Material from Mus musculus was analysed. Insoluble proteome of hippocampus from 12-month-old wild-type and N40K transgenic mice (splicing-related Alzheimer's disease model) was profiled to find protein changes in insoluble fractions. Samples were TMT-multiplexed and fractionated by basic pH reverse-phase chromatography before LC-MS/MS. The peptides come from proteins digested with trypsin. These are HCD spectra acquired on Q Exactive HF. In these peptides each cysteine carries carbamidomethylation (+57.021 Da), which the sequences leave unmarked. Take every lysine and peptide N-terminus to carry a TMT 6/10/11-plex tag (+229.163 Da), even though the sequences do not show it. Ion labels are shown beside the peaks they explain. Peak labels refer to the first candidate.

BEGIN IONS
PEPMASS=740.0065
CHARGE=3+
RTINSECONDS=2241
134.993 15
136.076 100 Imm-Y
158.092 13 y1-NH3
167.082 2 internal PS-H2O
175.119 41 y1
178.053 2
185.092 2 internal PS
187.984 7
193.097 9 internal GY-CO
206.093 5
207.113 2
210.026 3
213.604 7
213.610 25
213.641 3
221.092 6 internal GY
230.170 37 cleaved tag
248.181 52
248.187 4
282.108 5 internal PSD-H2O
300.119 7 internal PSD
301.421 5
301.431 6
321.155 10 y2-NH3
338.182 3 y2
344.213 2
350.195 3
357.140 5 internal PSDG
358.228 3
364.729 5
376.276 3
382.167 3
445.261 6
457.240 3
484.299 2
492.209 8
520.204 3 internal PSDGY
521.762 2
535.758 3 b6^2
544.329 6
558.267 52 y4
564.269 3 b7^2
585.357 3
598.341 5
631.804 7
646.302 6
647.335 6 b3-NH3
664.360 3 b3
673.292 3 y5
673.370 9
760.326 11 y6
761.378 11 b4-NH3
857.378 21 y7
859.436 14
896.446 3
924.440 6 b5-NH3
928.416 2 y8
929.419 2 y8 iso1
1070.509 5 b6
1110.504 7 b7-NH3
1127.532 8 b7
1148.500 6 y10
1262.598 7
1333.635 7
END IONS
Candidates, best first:
  YRDNYEGYAPSDGYYR: 99%
Theoretical neutral mass: 2216.9966 Da
Intensity explained: 62%
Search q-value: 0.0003
Protein match: Synaptic vesicle glycoprotein 2B (Sv2b, Q8BG39)
Protein positions: 6-21
Residues the ladder does not order: Y1-D3, N4-E6, G13-Y14